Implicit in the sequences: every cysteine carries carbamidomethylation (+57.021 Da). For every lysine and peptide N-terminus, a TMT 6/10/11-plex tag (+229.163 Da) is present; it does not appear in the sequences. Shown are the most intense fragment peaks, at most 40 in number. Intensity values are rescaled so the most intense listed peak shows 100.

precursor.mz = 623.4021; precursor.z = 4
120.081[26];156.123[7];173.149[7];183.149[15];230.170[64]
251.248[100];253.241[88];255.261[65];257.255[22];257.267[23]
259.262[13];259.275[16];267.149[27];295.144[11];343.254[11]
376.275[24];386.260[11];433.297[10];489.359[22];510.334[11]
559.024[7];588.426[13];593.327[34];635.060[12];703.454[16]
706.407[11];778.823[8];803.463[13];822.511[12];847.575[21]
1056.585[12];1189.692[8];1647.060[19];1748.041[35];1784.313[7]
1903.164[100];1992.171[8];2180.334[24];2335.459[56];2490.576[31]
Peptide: LFKPKPEFLDVLK
Confidence: 99%
Close rivals: -
PTMs: only the fixed ones; Elemental formula: C110[13C]16H204N20[15N]4O26; Theoretical neutral mass: 2489.5797 Da; Bond coverage: 8 of 12; Residues whose order the peaks leave open: F2-K3, P4-K5, P6-F8
Peak assignments: 120.081 -> immonium F; 230.170 -> cleaved tag; 343.254 -> b1; 376.275 -> y1; 489.359 -> y2; 559.024 -> b8^3; 588.426 -> y3; 635.060 -> b10^3; 703.454 -> y4; 822.511 -> y10^2; 847.575 -> b3; 1189.692 -> y8; 1903.164 -> b10; 2490.576 -> precursor

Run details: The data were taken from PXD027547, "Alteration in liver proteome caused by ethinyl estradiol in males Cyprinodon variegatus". Sample source (organism): Cyprinodon variegatus. Recorded for this sample: run type: fraction series; material: liver; sex: male; TMT mix: 5 ethinyl estradiol 100 ng/L pools and 5 solvent control (DMSO) pools; time: 7 days exposure. Digestion was done with trypsin. For these measurements the instrument was LTQ Orbitrap Elite.